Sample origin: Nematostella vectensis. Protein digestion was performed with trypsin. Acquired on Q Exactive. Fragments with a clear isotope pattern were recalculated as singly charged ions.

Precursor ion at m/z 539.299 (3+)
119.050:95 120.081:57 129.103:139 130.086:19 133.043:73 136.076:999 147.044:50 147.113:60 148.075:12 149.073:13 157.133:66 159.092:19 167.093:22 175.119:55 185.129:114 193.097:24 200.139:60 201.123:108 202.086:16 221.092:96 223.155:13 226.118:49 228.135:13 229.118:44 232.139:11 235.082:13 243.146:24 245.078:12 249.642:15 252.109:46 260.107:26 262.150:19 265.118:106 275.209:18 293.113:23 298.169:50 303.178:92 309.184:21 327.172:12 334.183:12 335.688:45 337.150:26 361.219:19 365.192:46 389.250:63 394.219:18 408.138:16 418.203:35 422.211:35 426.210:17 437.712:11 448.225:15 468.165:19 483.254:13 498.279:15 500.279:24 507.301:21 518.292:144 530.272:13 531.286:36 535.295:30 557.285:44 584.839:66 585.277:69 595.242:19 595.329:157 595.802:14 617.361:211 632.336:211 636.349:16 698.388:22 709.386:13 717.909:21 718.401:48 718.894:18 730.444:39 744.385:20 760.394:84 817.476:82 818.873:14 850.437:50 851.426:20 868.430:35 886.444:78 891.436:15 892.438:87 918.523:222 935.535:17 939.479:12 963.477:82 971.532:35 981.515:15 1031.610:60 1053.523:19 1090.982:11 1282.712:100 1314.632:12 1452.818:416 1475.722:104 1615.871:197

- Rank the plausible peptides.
  YGINHITSLVENKK (confidence 0.99)

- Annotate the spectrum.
  147.113 is y1 | 275.209 is y2 | 389.250 is y3 | 518.292 is y4 | 617.361 is y5 | 309.184 is y5++ | 730.444 is y6 | 817.476 is y7 | 918.523 is y8 | 1031.610 is y9 | 584.839 is y10++ | 1282.712 is y11 | 1452.818 is y13 | 221.092 is b2 | 585.277 is b5 | 886.444 is b8 | 129.103 is y1-H2O | 130.086 is y1-NH3 | 500.279 is y4-H2O | 507.301 is y9-H2O++ | 717.909 is y13-H2O++ | 718.401 is y13-NH3++ | 868.430 is b8-H2O | 981.515 is b9-H2O | 193.097 is a2 | 557.285 is a5 | 1615.871 is parent | 200.139 is internal IN-CO | 201.123 is internal SL | 228.135 is internal IN | 229.118 is internal VE | 243.146 is internal NK | 252.109 is internal NH | 365.192 is internal INH | 422.211 is internal GINH | 136.076 is immonium Y

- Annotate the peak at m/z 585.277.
  The ion observed at m/z 585.277 is b5. It represents the first 5 residues (YGINH), charge 1+.

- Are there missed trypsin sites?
  1 left uncut: after K13.

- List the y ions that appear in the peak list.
  y1, y2, y3, y4, y5, y6, y7, y8, y9, y10, y11 and y13.

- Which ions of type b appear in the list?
  b2, b5 and b8.